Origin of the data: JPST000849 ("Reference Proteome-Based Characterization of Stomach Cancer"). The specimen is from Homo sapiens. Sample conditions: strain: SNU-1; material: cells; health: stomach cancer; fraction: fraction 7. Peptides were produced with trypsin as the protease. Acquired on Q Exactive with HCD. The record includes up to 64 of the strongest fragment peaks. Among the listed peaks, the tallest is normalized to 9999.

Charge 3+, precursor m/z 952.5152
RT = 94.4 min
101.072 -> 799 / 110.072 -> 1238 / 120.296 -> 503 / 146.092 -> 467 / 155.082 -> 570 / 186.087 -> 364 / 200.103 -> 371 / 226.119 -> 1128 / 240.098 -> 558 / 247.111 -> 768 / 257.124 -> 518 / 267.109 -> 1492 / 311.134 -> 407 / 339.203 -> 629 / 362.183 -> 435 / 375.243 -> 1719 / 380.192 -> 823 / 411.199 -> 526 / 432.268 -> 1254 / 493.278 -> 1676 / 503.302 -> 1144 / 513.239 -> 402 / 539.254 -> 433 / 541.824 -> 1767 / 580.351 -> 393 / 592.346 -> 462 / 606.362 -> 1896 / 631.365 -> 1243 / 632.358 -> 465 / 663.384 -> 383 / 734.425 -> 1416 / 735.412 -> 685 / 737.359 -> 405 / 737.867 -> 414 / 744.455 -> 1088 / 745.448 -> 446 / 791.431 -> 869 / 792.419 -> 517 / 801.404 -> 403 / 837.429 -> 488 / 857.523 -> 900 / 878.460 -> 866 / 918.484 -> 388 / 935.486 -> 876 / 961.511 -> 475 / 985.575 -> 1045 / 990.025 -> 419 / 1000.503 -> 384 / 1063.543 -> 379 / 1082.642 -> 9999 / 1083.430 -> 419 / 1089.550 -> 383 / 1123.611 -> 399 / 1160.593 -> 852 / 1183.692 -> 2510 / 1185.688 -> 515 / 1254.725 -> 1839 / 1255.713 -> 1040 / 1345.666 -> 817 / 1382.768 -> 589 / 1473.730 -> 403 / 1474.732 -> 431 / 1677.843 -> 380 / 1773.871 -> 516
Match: HELLLGAGSGPGAGQQQATPGALLQAGPPR(+6.02)
Match confidence: very strong, 99%
Modified residues: a heavy SILAC label on R30
Monoisotopic mass: 2854.5145 Da
Intensity explained: 80%
Bond coverage: 23 of 29
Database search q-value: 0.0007
Protein: U5 small nuclear ribonucleoprotein 40 kDa protein (SNRNP40, Q96DI7)
Location: 22-51
Organism: Homo sapiens
Measured neutral mass: 2854.524 Da
Stretches of unproven order: H1-E2, P11-G12, G14-Q15, G21-A22, P28-R30
What each peak is:
101.072 -> 799 "Q immonium" / 110.072 -> 1238 "H immonium" / 120.296 -> 503 "?" / 146.092 -> 467 "?" / 155.082 -> 570 "internal GP" / 186.087 -> 364 "internal GQ" / 200.103 -> 371 "internal QA" / 226.119 -> 1128 "internal PGA" / 240.098 -> 558 "?" / 247.111 -> 768 "?" / 257.124 -> 518 "internal QQ" / 267.109 -> 1492 "b2" / 311.134 -> 407 "?" / 339.203 -> 629 "internal PGAL" / 362.183 -> 435 "b3-H2O" / 375.243 -> 1719 "y3" / 380.192 -> 823 "b3" / 411.199 -> 526 "internal PGAGQ" / 432.268 -> 1254 "y4" / 493.278 -> 1676 "b4" / 503.302 -> 1144 "y5" / 513.239 -> 402 "?" / 539.254 -> 433 "internal PGAGQQ" / 541.824 -> 1767 "y11^2+" / 580.351 -> 393 "?" / 592.346 -> 462 "y12^2+" / 606.362 -> 1896 "b5" / 631.365 -> 1243 "y6" / 632.358 -> 465 "?" / 663.384 -> 383 "b6" / 734.425 -> 1416 "b7" / 735.412 -> 685 "?" / 737.359 -> 405 "?" / 737.867 -> 414 "?" / 744.455 -> 1088 "y7" / 745.448 -> 446 "?" / 791.431 -> 869 "b8" / 792.419 -> 517 "?" / 801.404 -> 403 "b17^2+" / 837.429 -> 488 "?" / 857.523 -> 900 "y8" / 878.460 -> 866 "b9" / 918.484 -> 388 "?" / 935.486 -> 876 "b10" / 961.511 -> 475 "?" / 985.575 -> 1045 "y10" / 990.025 -> 419 "?" / 1000.503 -> 384 "?" / 1063.543 -> 379 "?" / 1082.642 -> 9999 "y11" / 1083.430 -> 419 "?" / 1089.550 -> 383 "b12" / 1123.611 -> 399 "?" / 1160.593 -> 852 "b13" / 1183.692 -> 2510 "y12" / 1185.688 -> 515 "?" / 1254.725 -> 1839 "y13" / 1255.713 -> 1040 "?" / 1345.666 -> 817 "b15" / 1382.768 -> 589 "y14" / 1473.730 -> 403 "b16" / 1474.732 -> 431 "b16 isotope" / 1677.843 -> 380 "?" / 1773.871 -> 516 "b19"